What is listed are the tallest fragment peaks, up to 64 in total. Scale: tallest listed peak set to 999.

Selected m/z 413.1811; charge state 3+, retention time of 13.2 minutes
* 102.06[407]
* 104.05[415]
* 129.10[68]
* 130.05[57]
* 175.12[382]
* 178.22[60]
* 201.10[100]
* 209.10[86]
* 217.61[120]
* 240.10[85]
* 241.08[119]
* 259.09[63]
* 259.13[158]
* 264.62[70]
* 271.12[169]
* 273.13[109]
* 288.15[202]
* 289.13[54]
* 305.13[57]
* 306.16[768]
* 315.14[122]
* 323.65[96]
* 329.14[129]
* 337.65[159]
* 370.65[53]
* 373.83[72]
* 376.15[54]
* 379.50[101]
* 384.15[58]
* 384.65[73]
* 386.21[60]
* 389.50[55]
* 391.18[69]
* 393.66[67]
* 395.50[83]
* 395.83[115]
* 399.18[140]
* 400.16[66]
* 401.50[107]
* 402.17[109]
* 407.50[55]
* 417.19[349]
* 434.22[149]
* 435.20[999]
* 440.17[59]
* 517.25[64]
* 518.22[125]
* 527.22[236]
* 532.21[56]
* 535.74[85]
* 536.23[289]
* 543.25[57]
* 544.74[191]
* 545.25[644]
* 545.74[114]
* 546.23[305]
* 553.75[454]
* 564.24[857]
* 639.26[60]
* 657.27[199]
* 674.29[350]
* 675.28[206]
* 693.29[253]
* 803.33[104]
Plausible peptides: {"MREQEEEMR": "confident"}
Mods: none; Elemental formula: C47H80N16O19S2; Theoretical neutral mass: 1236.5227 Da; Mass error: -1.0 ppm; Share of listed intensity explained: 75%; Precursor neutral mass: 1236.521 Da; Order taken from the database: none
Peak annotations: 435.20 [y3], 564.24 [y4], 306.16 [y2], 545.25 [b4], 553.75 [y8++], 104.05 [immonium M], 102.06 [immonium E], 175.12 [y1], 674.29 [b5], 417.19 [b3], 546.23 [y4-H2O], 693.29 [y5], 675.28 [y5-H2O], 288.15 [b2], 657.27 [b5-NH3], 544.74 [y8-H2O++], 271.12 [b2-NH3], 337.65 [b5++], 399.18 [b3-H2O], 329.14 [b5-NH3++], 241.08 [int EE-H2O], 273.13 [b4++], 402.17 [b6++], 803.33 [b6], 209.10 [b3++], 264.62 [b4-NH3++], 393.66 [b6-NH3++], 400.16 [b3-NH3], 517.25 [a4], 259.09 [int EE], 543.25 [int REQE], 532.21 [b8++], 407.50 [precursor-NH3+++], 289.13 [y2-NH3]

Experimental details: Sample conditions: run type: standard. Fragmentation was done with HCD. No biological sample was used; the peptides were synthesised.